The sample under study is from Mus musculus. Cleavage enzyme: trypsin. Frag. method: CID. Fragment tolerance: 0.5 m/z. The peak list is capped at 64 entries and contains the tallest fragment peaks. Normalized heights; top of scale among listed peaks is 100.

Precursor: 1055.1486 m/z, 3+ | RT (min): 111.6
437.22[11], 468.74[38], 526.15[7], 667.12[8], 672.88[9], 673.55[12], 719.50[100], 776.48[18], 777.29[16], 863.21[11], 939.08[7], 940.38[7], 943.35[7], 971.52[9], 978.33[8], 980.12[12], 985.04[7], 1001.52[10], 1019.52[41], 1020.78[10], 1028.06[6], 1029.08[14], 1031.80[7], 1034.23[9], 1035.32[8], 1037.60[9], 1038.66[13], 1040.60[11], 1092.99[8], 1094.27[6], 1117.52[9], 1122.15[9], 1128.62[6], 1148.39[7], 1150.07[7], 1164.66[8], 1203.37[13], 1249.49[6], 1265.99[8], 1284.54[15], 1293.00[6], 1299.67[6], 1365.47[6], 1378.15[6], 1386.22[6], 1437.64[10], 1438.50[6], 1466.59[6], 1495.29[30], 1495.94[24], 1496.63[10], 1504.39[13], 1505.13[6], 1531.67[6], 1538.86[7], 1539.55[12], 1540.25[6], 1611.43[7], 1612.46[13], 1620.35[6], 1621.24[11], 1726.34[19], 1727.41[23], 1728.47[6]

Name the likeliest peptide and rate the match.
(tmt)-MC(cam)INTEWGAFGDDGSLEDIRTEFDR - very strong

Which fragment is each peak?
- y3+, 437.22
- y5+, 667.12
- y7++, 468.74
- y8++, 526.15
- y12++, 719.50
- y15++, 863.21
- y22++, 1265.99
- b6+, 978.33
- b7+, 1164.66
- b11+, 1496.63
- b21++, 1299.67
- b24++, 1495.29
- b8-H2O+, 1203.37
- y12+ or b23++, 1437.64